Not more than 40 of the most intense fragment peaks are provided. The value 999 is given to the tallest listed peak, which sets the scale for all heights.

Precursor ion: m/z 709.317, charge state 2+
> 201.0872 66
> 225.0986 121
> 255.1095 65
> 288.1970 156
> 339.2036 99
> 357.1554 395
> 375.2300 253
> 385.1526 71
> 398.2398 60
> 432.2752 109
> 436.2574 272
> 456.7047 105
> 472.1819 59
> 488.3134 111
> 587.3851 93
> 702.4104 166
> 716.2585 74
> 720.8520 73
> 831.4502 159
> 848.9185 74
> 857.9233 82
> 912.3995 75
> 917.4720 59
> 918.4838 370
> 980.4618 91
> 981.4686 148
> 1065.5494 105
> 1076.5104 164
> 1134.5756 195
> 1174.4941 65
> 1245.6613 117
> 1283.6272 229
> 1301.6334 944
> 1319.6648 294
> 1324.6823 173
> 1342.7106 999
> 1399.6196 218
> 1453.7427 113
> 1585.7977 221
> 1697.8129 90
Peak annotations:
* 288.20 = y(2)
* 375.23 = y(3)
* 488.31 = y(4)
* 587.39 = y(5)
* 702.41 = y(6)
* 831.45 = y(7)
* 918.48 = y(8)
* 1065.55 = y(9)
* 1134.58 = y(10)-98
* 255.11 = b(3)-98
Peptide candidates:
1. QGS[+79.9663]FSEDVISHK[+4.0251] (0.99)
Mods: phosphorylation on S3 and a SILAC label on K12 | Formula: C57H85[2H]4N16O24P | Calculated monoisotopic mass: 1416.6224 Da | Explained intensity: 23% | Backbone bonds with an ion: 8 of 11 | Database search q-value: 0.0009 | Protein match: Microtubule-actin cross-linking factor 1, isoforms 1/2/3/4/5 (MACF1, Q9UPN3) | Species: Homo sapiens

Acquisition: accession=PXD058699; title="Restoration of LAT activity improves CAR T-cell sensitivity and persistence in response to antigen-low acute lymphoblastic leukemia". Sampled organism(s): Homo sapiens. Protease: trypsin. The experiment used Q Exactive HF-X as its mass spectrometer. Where isotope peaks gave a fragment's charge, it was converted to its singly charged m/z.